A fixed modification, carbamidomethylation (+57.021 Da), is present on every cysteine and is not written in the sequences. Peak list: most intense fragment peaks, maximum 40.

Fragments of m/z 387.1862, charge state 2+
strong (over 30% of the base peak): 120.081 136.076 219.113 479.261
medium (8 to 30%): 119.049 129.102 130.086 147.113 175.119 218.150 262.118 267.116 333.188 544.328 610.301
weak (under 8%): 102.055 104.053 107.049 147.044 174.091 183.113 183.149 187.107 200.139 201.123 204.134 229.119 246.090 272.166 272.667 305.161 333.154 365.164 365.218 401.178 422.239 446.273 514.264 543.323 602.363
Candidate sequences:
1. YMGGFAK | 99%
Molecular formula: C36H52N8O9S | Monoisotopic mass: 772.3578 Da | Matched intensity: 77% | Bonds covered: 6 of 6 | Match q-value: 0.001 | Protein's organism: Homo sapiens | Neutral mass: 772.358 Da | Residues the ladder does not order: none
Annotated peaks:
136.076  imm. Y
219.113  int. FA
479.261  y5
120.081  imm. F
267.116  a2
610.301  y6
129.102  y1-H2O
218.150  y2
262.118  int. GGF
147.113  y1
130.086  y1-NH3
333.154  int. GGFA
246.090  int. MGG
200.139  y2-H2O
201.123  y2-NH3
104.053  imm. M
365.218  y3
422.239  y4

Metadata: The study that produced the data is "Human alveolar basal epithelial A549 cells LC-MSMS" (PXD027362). Material from Homo sapiens was analysed. Sample details: strain: A549; material: cell lysate. Proteins were digested with trypsin. Instrument: Q Exactive HF; fragmentation: HCD.